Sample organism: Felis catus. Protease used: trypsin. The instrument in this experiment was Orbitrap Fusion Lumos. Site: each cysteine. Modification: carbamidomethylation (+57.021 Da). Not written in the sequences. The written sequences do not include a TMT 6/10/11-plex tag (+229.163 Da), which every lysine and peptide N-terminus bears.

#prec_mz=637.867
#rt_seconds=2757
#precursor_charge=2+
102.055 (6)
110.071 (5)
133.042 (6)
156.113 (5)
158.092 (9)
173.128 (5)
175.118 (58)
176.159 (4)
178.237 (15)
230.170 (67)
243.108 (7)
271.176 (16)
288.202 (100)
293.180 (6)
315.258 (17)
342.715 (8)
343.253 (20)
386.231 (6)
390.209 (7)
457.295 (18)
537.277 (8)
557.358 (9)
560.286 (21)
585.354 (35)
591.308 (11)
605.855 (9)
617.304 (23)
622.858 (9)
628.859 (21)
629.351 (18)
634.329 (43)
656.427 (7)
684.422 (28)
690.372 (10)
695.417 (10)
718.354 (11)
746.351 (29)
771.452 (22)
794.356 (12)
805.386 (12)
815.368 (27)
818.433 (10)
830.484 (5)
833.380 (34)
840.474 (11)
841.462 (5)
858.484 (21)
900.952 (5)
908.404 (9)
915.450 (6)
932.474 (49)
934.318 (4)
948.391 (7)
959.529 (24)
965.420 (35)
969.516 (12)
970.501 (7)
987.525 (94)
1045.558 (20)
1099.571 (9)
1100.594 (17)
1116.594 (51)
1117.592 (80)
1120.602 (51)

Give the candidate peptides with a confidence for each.
INNSLSELR - 0.85; else INNLSSELR - 0.15
Two adjacent residues could be the other way round.

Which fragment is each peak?
288.202 -> y2 | 987.525 -> b7 | 230.170 -> whole tag | 175.118 -> y1 | 932.474 -> y8 | 959.529 -> a7 | 771.452 -> b5 | 628.859 -> parent-18^2 | 858.484 -> b6 | 343.253 -> b1 | 457.295 -> b2 | 629.351 -> parent-17^2 | 315.258 -> a1 | 271.176 -> y2-17 | 969.516 -> b7-18 | 840.474 -> b6-18 | 818.433 -> y7 | 158.092 -> y1-17 | 970.501 -> b7-17 | 915.450 -> y8-17 | 102.055 -> imm. E | 830.484 -> a6 | 841.462 -> b6-17

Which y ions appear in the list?
y1, y2, y7 and y8.

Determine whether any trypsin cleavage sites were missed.
No missed sites.

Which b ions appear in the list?
b1, b2, b5, b6 and b7.